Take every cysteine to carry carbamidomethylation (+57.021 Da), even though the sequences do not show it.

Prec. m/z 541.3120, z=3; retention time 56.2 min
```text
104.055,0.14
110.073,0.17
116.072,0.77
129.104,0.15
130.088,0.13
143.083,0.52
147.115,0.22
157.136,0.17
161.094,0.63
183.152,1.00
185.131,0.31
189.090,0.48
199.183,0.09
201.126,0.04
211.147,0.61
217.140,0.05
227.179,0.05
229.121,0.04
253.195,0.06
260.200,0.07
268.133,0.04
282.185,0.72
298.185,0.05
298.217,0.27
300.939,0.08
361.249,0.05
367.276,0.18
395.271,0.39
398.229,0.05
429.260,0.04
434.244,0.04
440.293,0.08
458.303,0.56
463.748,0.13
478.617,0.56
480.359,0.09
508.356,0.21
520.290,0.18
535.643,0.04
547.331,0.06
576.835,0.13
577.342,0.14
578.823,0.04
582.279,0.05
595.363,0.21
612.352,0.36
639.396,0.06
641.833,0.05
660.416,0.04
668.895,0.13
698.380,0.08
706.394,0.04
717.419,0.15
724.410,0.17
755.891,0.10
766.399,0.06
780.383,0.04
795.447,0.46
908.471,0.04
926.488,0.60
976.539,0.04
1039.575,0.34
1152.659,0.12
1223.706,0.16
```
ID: STPLALLMAEHPTLK (0.99)
PTMs: none | Molecular formula: C73H124N18O21S | Share of listed intensity explained: 81% | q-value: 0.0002 | Protein match: 2-succinyl-5-enolpyruvyl-6-hydroxy-3-cyclohexene-1-carboxylate synthase (menD, A0AAW9JUB2) | Protein positions: 35-49 | Protein's organism: Carnobacterium maltaromaticum | Precursor neutral mass: 1620.914 Da
Assigned peaks: 147.12 = y1 +K, 260.20 = y2 +L, 361.25 = y3 +T, 458.30 = y4 +P, 595.36 = y5 +H, 298.19 = y5 2+, 724.41 = y6 +E, 795.45 = y7 +A, 398.23 = y7 2+, 926.49 = y8 +M, 463.75 = y8 2+, 1039.58 = y9 +L, 520.29 = y9 2+, 1152.66 = y10 +L, 576.84 = y10 2+, 1223.71 = y11 +A, 612.35 = y11 2+, 668.90 = y12 2+ +L, 717.42 = y13 2+ +P, 478.62 = y13 3+, 189.09 = b2 +ST, 129.10 = y1-H2O, 130.09 = y1-NH3, 440.29 = y4-H2O, 706.39 = y6-H2O, 908.47 = y8-H2O, 268.13 = b3-H2O, 161.09 = a2, 157.14 = int(LA-CO), 183.15 = int(PL-CO), 185.13 = int(LA), 199.18 = int(LL-CO), 211.15 = int(PL), 227.18 = int(LL), 282.19 = int(PLA), 298.22 = int(LAL), 395.27 = int(PLAL), 429.26 = int(ALLM), 508.36 = int(PLALL), 639.40 = int(PLALLM), 104.06 = imm. M, 110.07 = imm. H, 577.34 = y10 2+ isotope

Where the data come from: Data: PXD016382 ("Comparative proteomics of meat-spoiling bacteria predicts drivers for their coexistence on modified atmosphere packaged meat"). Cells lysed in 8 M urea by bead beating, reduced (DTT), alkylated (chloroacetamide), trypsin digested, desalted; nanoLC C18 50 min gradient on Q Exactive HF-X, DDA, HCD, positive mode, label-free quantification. Conditions of this sample: material: bacterial cells; medium: meat simulation medium; time: exponential growth phase. The protein sample was treated with trypsin for digestion. Note that the data were acquired on Q Exactive HF-X with HCD fragmentation.